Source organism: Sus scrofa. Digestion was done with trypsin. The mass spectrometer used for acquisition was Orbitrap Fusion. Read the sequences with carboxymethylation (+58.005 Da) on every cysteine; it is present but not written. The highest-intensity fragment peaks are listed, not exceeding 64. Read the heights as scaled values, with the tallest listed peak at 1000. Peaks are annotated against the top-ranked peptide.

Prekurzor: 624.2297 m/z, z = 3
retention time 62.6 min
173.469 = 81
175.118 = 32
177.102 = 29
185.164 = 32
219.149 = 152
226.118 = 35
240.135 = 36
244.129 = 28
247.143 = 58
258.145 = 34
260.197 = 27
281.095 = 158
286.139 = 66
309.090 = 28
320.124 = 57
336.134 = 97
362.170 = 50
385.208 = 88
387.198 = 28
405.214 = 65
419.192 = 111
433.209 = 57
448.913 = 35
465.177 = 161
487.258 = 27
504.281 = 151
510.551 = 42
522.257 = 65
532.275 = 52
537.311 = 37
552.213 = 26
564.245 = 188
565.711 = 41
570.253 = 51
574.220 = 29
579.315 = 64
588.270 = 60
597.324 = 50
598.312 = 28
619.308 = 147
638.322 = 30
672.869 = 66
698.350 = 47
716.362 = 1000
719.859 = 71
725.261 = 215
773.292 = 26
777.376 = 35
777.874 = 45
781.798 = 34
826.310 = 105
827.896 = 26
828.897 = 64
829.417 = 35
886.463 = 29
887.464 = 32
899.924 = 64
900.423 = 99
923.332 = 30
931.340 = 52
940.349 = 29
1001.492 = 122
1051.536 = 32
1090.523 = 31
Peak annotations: [(175.12, "y1 +R"), (336.13, "y2 +C"), (465.18, "y3 +E"), (564.25, "y4 +V"), (725.26, "y5 +C"), (826.31, "y6 +T"), (940.35, "y7 +N"), (781.80, "y12(2+)"), (309.09, "b2 +CF"), (552.21, "b4 +DK"), (931.34, "b7 +FCA"), (923.33, "y7-17"), (773.29, "y12-17(2+)"), (281.10, "a2")]
Putative IDs:
1. CFDKFCANTCVECR 99%
Modified residues: only the fixed ones; Explained intensity: 24%; Backbone bonds with an ion: 9 of 13; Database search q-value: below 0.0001; Order not shown by the fragments: C1-F2, D3-K4, F5-A7
Probably co-isolated: VFDGIPPPYDK (2+), giving b2 247.14, b3 362.17, b4 419.19, y4 522.26, b5 532.28, y5 619.31, y6 716.36, y8 886.46, y9 1001.49